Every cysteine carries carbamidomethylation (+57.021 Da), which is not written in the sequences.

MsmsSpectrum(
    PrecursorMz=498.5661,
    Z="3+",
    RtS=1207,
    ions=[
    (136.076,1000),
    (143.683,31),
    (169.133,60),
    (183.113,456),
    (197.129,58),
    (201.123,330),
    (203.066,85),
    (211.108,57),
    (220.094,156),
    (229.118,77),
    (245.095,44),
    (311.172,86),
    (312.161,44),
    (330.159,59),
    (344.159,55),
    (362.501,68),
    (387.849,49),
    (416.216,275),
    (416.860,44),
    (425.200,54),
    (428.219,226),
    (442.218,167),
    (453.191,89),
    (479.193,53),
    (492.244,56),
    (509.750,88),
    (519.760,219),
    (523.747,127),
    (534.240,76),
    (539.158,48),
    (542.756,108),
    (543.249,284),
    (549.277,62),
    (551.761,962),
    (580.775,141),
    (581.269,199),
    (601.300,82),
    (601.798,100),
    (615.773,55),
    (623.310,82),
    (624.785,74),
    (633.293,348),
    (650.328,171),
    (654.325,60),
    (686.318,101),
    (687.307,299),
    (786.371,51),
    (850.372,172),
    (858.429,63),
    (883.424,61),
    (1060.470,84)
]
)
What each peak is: 220.094 is y2, 416.216 is y4, 650.328 is y6, 858.429 is y8, 551.761 is y10++, 633.293 is y11++, 229.118 is b2, 203.066 is y2-NH3, 519.760 is y10-CH4SO++, 542.756 is y10-H2O++, 543.249 is y10-NH3++, 624.785 is y11-NH3++, 211.108 is b2-H2O, 1060.470 is b9-H2O, 686.318 is b12-NH3++, 201.123 is a2, 169.133 is internal PV-CO, 197.129 is internal PV, 245.095 is internal PM(+15.99), 311.172 is internal PVN, 453.191 is internal PM(+15.99)AH, 687.307 is internal PM(+15.99)AHPH, 136.076 is imm Y
Assignment: EVYPM(+15.99)AHPHPVNS [95%]
Formula: C66H96N18O20S
Monoisotopic mass: 1492.6769 Da
Precursor error: -0.3 ppm
Explained intensity: 65%
Bonds covered: 6 of 12
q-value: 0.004
Neutral mass: 1492.676 Da
Cleavage: one end was not made by the enzyme
Residues the ladder does not order: E1-V2, P4-M5, A6-H7, P8-H9, P10-V11, N12-S13

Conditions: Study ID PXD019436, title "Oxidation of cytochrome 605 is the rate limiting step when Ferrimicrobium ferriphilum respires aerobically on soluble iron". Material from Ferrimicrobium acidiphilum DSM 19497 was analysed. The sample: strain: DSM 19497; material: cells. The digesting enzyme was trypsin. The spectra come from Orbitrap Fusion, and fragmentation was by HCD.